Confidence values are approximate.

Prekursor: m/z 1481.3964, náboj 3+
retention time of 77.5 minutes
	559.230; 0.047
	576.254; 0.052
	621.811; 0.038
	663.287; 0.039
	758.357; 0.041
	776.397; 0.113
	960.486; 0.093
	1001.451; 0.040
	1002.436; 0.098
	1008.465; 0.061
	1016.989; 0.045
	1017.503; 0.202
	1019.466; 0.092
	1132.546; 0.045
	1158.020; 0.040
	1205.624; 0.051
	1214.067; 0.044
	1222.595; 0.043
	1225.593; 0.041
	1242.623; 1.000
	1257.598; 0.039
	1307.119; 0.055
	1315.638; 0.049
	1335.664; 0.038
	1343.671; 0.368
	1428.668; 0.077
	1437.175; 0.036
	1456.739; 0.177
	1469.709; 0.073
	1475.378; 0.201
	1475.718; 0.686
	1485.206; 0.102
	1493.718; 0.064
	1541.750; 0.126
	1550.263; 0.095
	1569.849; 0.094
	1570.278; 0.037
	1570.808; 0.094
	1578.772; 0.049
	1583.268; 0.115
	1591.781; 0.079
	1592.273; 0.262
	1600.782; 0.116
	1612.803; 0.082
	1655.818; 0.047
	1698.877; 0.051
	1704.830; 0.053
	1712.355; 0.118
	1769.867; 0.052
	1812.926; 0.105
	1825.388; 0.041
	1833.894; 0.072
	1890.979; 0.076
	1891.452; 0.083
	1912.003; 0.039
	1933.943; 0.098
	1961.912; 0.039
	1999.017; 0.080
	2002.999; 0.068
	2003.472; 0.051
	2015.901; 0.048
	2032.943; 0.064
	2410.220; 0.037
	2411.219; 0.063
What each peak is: y6 at 776.397, y8 at 960.486, y9 at 1017.503, y11 at 1242.623, y11^2+ at 621.811, y12 at 1343.671, y13 at 1456.739, y14 at 1569.849, y15 at 1698.877, y16 at 1812.926, y17 at 1912.003, y18 at 1999.017, y22 at 2410.220, y22^2+ at 1205.624, y31^2+ at 1655.818, y32^2+ at 1712.355, y33^2+ at 1769.867, y36^2+ at 1933.943, b4 at 576.254, b5 at 663.287, b8 at 1019.466, b9 at 1132.546, b15 at 1704.830, b17 at 1961.912, b18 at 2032.943, b18^2+ at 1016.989, b22^2+ at 1222.595, b24^2+ at 1315.638, b26^2+ at 1437.175, b27^2+ at 1493.718, b28^2+ at 1550.263, b29^2+ at 1600.782, b34^2+ at 1833.894, y11-17 at 1225.593, b4-17 at 559.230, b6-18 at 758.357, b8-18 at 1001.451, b8-17 at 1002.436, b18-17 at 2015.901, b18-17^2+ at 1008.465, b22-17^2+ at 1214.067, b23-17^2+ at 1257.598, b24-17^2+ at 1307.119, b26-17^2+ at 1428.668, b27-17^2+ at 1485.206, b28-17^2+ at 1541.750, b29-18^2+ at 1591.781, b29-17^2+ at 1592.273, b34-17^2+ at 1825.388, prec-18^3+ at 1475.378, prec-17^3+ at 1475.718, y22 isotope at 2411.219
Candidates, best first:
1. QFYHSIQDLSGGSRQQEAPSNLSVNELLTPQGPSPFTQQR [fairly high, 90%]
Modifications: none
Chemical formula: C192H297N57O65
Calculated mass: 4441.1687 Da
Error: -0.3 ppm
Explained intensity: 88%
Backbone bonds with an ion: 19 of 39
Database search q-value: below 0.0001
Source protein: Serine/threonine-protein kinase A-Raf (Araf, P04627)
Organism: Mus musculus
Neutral mass: 4441.167 Da
Order not shown by the fragments: Q1-H4, I6-Q7, S10-Q15, Q16-E17, P19-L22, P30-Q31, P33-S34, P35-R40

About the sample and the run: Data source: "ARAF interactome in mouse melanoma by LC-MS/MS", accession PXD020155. Species of origin: Mus musculus. Experimental condition: strain: NRAS-mutated mouse melanoma cells; material: cultured melanoma cells; medium: HAM F-12 with 10% fetal bovine serum; extract: anti-ARAF immunoprecipitation, on-bead tryptic digest. For digestion, trypsin was used. For these measurements the instrument was Q Exactive HF-X and fragmentation was done by HCD.